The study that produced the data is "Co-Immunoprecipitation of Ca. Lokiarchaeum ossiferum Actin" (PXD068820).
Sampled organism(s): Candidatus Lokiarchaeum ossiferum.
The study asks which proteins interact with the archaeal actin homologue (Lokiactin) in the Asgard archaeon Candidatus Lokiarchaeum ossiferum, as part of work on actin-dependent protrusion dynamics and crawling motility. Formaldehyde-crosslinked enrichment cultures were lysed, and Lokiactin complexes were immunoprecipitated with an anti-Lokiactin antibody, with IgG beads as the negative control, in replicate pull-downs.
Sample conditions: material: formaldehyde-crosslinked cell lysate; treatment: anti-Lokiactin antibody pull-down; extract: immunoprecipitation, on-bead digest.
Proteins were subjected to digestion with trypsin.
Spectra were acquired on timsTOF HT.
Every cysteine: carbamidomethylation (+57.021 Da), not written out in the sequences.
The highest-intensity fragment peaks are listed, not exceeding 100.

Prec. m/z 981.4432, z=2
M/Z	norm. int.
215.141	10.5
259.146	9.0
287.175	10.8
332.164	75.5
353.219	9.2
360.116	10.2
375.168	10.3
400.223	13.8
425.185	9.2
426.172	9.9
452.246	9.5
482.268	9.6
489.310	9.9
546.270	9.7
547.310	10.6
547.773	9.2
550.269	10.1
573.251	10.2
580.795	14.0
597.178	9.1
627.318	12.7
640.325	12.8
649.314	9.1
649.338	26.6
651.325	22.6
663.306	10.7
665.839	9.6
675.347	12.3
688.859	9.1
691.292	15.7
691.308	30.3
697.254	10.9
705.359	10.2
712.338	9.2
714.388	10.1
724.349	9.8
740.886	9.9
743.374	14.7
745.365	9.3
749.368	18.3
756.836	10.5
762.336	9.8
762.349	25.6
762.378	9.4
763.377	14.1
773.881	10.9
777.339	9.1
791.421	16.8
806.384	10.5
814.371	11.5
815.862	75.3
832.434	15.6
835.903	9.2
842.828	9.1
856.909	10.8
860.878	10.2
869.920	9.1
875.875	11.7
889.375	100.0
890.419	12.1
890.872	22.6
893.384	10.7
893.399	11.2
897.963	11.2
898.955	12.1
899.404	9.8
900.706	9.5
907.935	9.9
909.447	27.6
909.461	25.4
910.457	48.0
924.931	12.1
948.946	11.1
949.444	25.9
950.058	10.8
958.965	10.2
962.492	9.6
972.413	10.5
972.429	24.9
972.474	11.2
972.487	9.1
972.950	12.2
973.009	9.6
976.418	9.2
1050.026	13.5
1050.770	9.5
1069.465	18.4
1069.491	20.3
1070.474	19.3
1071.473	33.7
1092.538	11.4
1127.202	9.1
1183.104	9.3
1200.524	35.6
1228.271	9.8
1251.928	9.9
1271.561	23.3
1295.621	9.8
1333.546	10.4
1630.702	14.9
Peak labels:
mz,ion
489.310,y5
649.338,y6 +C
909.447,y8 +PY
1069.491,y9 +C
1200.524,y10 +M
1271.561,y11 +A
1630.702,y14 +PDF
815.862,y14^2+
889.375,y15^2+ +M[+15.9949]
332.164,b3 +AIM[+15.9949]
691.308,b6 +PDF
762.349,b7 +A
893.384,b8 +M
627.318,b6-CH4SO
972.429,prec-H2O^2+
Peptide candidates:
* AIM[+15.9949]PDFAMCPYCGTALK (very strong, 99%)
Calculated monoisotopic mass: 1960.8555 Da
Precursor error: +8.3 ppm
Intensity explained: 33%
Backbone bonds with an ion: 8 of 16
Neutral mass: 1960.872 Da